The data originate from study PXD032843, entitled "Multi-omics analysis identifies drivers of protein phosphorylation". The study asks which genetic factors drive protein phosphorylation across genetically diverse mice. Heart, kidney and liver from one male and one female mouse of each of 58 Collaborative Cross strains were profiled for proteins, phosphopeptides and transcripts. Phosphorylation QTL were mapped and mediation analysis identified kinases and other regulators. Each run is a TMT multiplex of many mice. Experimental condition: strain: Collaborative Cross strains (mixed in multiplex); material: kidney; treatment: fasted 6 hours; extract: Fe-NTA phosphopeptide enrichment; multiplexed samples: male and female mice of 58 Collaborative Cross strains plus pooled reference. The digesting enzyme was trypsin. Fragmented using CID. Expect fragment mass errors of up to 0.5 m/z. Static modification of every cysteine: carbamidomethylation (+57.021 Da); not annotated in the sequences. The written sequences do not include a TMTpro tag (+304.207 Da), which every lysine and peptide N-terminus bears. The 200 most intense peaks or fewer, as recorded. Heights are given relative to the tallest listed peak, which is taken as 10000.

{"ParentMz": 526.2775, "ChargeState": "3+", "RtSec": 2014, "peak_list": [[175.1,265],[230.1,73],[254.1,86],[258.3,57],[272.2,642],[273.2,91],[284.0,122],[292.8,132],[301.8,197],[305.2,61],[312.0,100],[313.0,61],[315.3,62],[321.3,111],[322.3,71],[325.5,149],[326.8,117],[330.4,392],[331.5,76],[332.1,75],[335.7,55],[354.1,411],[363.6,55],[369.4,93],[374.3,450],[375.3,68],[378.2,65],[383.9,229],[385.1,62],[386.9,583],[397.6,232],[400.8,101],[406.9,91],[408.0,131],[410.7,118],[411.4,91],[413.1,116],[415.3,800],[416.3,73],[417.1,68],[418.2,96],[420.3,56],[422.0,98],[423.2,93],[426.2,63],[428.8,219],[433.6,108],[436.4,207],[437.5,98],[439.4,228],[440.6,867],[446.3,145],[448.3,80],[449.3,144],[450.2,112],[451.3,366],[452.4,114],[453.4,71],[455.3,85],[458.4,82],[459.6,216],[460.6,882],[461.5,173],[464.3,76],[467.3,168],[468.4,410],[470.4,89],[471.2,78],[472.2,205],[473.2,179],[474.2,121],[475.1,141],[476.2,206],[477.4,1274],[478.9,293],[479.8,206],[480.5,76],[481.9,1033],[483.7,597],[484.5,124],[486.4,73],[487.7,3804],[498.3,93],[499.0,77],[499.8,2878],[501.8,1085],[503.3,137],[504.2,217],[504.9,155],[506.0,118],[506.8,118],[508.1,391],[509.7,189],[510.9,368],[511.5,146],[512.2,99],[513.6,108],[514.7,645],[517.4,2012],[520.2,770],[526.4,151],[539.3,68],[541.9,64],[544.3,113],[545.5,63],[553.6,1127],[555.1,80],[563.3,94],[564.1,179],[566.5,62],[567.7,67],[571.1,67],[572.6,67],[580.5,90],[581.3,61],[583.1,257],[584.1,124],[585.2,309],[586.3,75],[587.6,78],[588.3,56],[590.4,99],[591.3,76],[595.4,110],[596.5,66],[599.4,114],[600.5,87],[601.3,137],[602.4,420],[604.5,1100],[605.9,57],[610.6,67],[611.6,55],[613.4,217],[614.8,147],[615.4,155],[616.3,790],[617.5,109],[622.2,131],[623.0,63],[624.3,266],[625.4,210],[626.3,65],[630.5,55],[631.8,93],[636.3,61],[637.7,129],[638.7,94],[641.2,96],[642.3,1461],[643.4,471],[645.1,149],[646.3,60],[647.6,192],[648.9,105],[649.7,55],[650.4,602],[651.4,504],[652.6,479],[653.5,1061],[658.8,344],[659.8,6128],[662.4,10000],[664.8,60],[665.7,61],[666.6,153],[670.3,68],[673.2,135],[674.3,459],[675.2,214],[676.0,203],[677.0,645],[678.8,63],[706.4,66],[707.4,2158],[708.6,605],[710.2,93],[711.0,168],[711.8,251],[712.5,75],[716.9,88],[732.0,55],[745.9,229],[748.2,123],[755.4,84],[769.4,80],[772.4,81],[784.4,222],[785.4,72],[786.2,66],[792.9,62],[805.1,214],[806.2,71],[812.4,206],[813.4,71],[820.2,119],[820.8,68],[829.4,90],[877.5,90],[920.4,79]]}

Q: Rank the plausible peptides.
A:
  S[Phospho]LYGLGSSRPR: very strong

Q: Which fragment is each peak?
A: 175.1: y1, 272.2: y2, 330.4: y6 2+, 386.9: y7 2+, 415.3: y8 2+, 472.2: b1, 553.6: y10 2+, 602.4: y5, 604.5: b9-H3PO4 2+, 642.3: y6-NH3, 643.4: y6-NH3 iso1, 650.4: b3-H3PO4, 653.5: b9 2+, 707.4: b4-H3PO4